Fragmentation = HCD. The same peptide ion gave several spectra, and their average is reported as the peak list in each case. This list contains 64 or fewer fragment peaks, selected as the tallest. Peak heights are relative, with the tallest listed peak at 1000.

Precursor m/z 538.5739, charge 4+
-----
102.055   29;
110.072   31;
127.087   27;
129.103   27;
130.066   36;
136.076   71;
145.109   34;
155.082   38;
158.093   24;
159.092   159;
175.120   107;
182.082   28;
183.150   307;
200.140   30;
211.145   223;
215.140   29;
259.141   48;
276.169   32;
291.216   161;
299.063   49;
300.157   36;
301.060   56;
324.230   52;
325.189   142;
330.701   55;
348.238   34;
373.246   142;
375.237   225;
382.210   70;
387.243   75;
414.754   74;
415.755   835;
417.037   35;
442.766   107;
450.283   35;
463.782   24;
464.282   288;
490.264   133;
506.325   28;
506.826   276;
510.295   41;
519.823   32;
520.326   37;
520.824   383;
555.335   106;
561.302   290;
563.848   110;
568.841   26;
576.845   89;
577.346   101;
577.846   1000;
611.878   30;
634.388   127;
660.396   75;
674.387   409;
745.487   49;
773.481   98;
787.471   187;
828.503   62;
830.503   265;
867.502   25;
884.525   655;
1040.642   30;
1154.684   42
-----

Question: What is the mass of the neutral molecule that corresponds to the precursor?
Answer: Result 2150.266 Da; calc: (m/z − 1.00728) × 4.

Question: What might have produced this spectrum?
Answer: [iTRAQ4plex]-K[iTRAQ4plex]EGGLGPLNIPLLADVTR
Chance of being right: 99%

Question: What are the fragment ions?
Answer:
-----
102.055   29 imm(E);
110.072   31 n/a;
127.087   27 int(GP-CO);
129.103   27 n/a;
130.066   36 n/a;
136.076   71 n/a;
145.109   34 tag ion;
155.082   38 int(GP);
158.093   24 y1-NH3+;
159.092   159 n/a;
175.120   107 y1+;
182.082   28 n/a;
183.150   307 int(PL-CO);
200.140   30 n/a;
211.145   223 int(PL);
215.140   29 n/a;
259.141   48 y2-NH3+;
276.169   32 y2+;
291.216   161 n/a;
299.063   49 n/a;
300.157   36 int(LAD);
301.060   56 n/a;
324.230   52 int(IPL);
325.189   142 int(PLN);
330.701   55 b4++;
348.238   34 n/a;
373.246   142 n/a;
375.237   225 y3+;
382.210   70 int(GPLN);
387.243   75 b5++;
414.754   74 n/a;
415.755   835 b6++;
417.037   35 n/a;
442.766   107 y8++;
450.283   35 n/a;
463.782   24 n/a;
464.282   288 b7++;
490.264   133 y4+;
506.325   28 n/a;
506.826   276 n/a;
510.295   41 int(PLLAD);
519.823   32 n/a;
520.326   37 n/a;
520.824   383 b8++;
555.335   106 n/a;
561.302   290 y5+;
563.848   110 n/a;
568.841   26 b9-H2O++;
576.845   89 n/a;
577.346   101 n/a;
577.846   1000 b9++;
611.878   30 n/a;
634.388   127 b10++;
660.396   75 b4+;
674.387   409 y6+;
745.487   49 a5+;
773.481   98 b5+;
787.471   187 y7+;
828.503   62 n/a;
830.503   265 b6+;
867.502   25 y8-NH3+;
884.525   655 y8+;
1040.642   30 b8+;
1154.684   42 b9+
-----

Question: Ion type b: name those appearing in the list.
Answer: b4, b5, b6, b7, b8, b9 and b10.

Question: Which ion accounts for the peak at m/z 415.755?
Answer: m/z 415.755, ion b6++, the first 6 residues (KEGGLG), charge 2+.

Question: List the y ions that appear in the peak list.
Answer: y1, y2, y3, y4, y5, y6, y7 and y8.